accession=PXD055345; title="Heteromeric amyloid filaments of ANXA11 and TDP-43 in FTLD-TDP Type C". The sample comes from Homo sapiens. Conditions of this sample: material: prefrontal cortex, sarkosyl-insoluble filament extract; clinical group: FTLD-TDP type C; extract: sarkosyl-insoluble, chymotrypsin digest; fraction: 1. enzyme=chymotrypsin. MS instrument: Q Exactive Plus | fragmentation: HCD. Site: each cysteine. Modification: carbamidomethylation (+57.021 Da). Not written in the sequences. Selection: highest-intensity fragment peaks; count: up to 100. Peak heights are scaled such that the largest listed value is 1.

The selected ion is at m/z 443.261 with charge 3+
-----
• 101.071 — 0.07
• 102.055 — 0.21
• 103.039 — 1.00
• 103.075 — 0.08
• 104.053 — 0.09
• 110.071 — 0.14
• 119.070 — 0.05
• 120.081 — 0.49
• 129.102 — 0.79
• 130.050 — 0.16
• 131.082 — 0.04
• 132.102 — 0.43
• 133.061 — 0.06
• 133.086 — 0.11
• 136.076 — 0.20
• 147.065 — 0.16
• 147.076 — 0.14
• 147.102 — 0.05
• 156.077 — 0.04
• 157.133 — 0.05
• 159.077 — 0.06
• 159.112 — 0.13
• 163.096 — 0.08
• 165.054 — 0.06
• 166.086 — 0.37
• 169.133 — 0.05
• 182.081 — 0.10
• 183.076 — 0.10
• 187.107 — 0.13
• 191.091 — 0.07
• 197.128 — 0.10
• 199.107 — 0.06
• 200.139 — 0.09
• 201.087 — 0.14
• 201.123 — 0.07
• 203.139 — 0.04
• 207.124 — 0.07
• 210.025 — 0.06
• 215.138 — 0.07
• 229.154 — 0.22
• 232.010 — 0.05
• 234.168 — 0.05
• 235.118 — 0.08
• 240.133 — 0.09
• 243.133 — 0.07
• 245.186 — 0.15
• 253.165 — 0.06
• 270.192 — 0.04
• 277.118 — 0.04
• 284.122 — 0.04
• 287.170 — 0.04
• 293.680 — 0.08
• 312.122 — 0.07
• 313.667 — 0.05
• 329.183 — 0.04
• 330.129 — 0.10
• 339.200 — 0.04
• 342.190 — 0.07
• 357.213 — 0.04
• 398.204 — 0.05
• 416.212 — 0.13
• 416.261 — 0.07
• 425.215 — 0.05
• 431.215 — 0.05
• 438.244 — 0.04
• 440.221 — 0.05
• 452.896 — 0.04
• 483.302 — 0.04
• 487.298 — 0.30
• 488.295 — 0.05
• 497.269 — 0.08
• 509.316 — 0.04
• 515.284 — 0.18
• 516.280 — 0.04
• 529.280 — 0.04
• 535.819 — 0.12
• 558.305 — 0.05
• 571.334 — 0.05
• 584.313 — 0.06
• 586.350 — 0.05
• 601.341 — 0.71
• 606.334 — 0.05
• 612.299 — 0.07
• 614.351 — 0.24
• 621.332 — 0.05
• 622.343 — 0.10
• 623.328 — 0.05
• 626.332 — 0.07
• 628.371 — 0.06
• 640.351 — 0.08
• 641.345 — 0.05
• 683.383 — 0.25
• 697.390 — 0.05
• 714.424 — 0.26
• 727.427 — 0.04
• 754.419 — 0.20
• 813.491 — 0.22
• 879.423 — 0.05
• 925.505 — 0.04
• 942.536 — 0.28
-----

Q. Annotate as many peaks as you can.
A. 147.08 -> y1, 416.26 -> y3, 487.30 -> y4, 601.34 -> y5, 714.42 -> y6, 813.49 -> y7, 942.54 -> y8, 535.82 -> y9++, 571.33 -> y10++, 187.11 -> b2, 515.28 -> b5, 614.35 -> b6, 727.43 -> b7, 130.05 -> y1-NH3, 243.13 -> y2-NH3, 584.31 -> y5-NH3, 925.51 -> y8-NH3, 606.33 -> y11-NH3++, 240.13 -> b3-H2O, 497.27 -> b5-H2O, 159.11 -> a2, 287.17 -> int SAK, 329.18 -> int AKE, 339.20 -> int KEV-H2O, 342.19 -> int NAR, 357.21 -> int KEV, 416.21 -> int SAKE, 101.07 -> Q immonium, 102.06 -> E immonium

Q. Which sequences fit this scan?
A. VSAKEVLNARIQ
P(correct): 99%